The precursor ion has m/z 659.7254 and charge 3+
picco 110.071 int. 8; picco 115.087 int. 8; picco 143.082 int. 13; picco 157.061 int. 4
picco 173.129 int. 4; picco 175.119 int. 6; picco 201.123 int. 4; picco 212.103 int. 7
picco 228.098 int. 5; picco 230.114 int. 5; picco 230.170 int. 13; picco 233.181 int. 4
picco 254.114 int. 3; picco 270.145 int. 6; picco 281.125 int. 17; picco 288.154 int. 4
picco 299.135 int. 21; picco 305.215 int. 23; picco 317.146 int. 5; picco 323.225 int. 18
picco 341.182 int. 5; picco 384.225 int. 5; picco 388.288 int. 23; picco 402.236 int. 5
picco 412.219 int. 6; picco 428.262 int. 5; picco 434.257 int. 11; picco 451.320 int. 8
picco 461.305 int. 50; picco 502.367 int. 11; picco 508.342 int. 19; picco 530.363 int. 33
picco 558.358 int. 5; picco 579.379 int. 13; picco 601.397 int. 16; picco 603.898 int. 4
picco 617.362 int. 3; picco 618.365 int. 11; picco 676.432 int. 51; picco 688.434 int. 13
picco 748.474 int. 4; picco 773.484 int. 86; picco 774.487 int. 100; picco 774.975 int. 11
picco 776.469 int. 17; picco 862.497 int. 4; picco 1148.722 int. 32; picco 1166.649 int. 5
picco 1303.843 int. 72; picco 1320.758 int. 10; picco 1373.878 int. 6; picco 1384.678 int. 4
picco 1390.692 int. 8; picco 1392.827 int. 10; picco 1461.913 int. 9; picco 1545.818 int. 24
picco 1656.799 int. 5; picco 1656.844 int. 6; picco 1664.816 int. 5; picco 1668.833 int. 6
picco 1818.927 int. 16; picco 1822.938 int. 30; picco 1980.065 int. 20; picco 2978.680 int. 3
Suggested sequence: AASSISSAPK[+304.2071]PPAGK[+304.2071], very strong
PTMs: a TMTpro tag on K10 and a TMTpro tag on K15
Formula: C75[13C]14H151N19[15N]4O26
Cleavages seen: 9 of 14
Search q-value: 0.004
Protein: Microtubule-associated protein (Map4, A0A8I6ART8)
Protein positions: 2027-2041
Organism: Rattus norvegicus
Neutral mass: 1976.154 Da
Stretches of unproven order: I5-S7, A8-K10
Explained peaks: 115.087 [a2], 143.082 [b2], 212.103 [b3-H2O], 230.114 [b3], 270.145 [int. SSI-H2O], 288.154 [int. SSI], 299.135 [b4-H2O], 305.215 [whole tag], 317.146 [b4], 412.219 [b5-H2O], 451.320 [y1], 508.342 [y2], 579.379 [y3], 601.397 [int. APK[+304.2071]], 676.432 [y4], 688.434 [int. SAPK[+304.2071]], 773.484 [y5], 1373.878 [y8]

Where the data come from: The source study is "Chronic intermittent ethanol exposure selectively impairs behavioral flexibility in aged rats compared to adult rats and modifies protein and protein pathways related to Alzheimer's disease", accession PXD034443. The sample was taken from Rattus norvegicus. Sample conditions: material: hippocampus; time: young adult (8 weeks old at start); tmt mix: ethanol gavage and water gavage rats; fraction: 5. The digesting enzyme was trypsin. Acquired on Q Exactive HF.